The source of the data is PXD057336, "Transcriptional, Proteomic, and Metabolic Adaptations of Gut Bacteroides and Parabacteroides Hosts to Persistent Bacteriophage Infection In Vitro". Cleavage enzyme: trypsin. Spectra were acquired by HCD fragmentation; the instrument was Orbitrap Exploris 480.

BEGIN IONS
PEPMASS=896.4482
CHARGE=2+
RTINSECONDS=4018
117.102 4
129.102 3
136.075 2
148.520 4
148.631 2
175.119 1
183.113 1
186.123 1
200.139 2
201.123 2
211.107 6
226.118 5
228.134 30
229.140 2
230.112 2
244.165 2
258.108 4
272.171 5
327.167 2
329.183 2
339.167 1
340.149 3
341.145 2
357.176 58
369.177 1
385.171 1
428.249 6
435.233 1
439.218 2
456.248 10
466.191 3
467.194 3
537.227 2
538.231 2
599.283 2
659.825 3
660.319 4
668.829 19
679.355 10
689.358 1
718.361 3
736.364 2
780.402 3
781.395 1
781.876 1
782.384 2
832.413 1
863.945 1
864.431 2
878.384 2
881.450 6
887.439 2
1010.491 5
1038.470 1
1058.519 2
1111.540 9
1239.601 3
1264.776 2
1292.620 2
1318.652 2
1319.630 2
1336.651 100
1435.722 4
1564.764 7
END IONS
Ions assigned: 1336.651 is y11, 357.176 is b3, 228.134 is b2, 668.829 is y11++, 679.355 is y5, 456.248 is b4, 1111.540 is y9, 1564.764 is y13, 211.107 is b2-NH3, 428.249 is a4, 881.450 is y7, 272.171 is y2, 1010.491 is y8, 226.118 is int PQ, 1435.722 is y12, 660.319 is y11-NH3++, 258.108 is int QE, 340.149 is b3-NH3, 780.402 is y6, 1239.601 is y10, 718.361 is y12++, 659.825 is y11-H2O++, 1319.630 is y11-NH3, 887.439 is parent-H2O++, 439.218 is b4-NH3, 327.167 is int PQT, 1318.652 is y11-H2O, 136.075 is imm(Y), 230.112 is int QT, 200.139 is a2, 864.431 is y7-NH3, 329.183 is a3, 175.119 is y1, 435.233 is y3, 339.167 is b3-H2O
Top candidate: VQEVPQTETTPFYPR (near certain, 99%)
Mods: none
Calculated mass: 1790.8839 Da
Mass error: -1.2 ppm
Residues whose order the peaks leave open: V1-Q2, P11-F12